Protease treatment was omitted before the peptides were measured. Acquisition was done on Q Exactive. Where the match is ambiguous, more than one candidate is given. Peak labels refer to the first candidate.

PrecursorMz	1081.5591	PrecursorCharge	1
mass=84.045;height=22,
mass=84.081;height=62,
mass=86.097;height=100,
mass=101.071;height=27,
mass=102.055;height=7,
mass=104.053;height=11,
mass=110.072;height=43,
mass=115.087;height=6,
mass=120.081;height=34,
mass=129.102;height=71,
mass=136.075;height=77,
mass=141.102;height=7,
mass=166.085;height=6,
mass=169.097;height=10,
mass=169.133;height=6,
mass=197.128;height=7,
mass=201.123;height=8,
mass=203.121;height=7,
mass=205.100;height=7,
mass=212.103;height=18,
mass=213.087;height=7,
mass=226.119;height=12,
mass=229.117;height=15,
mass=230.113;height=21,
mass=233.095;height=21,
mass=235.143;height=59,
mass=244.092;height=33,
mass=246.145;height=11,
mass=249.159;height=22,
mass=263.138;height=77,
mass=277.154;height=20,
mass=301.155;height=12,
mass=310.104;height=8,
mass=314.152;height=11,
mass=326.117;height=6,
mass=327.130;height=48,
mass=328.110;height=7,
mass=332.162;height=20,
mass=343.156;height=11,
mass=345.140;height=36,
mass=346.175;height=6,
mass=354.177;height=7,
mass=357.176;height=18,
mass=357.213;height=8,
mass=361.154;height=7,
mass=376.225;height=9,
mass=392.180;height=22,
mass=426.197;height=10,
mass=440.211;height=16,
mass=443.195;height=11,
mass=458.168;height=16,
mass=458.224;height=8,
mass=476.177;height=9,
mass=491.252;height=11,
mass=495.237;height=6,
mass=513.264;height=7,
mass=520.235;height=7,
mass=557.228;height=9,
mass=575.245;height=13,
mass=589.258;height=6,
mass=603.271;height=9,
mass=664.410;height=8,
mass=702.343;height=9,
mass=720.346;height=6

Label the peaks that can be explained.
- 263.138: b2
- 376.225: b3
- 491.252: b4
- 720.346: b6
- 702.343: b6-H2O
- 235.143: a2
- 314.152: internal TMV-H2O
- 327.130: internal DQT-H2O
- 332.162: internal TMV
- 345.140: internal DQT
- 357.176: internal IDQ
- 361.154: internal QTM
- 392.180: internal YID
- 458.224: internal IDQT
- 476.177: internal DQTM
- 84.045: imm. Q-NH3
- 86.097: imm. L/I
- 101.071: imm. Q
- 104.053: imm. M
- 136.075: imm. Y

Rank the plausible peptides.
* VYIDQTMVL 95%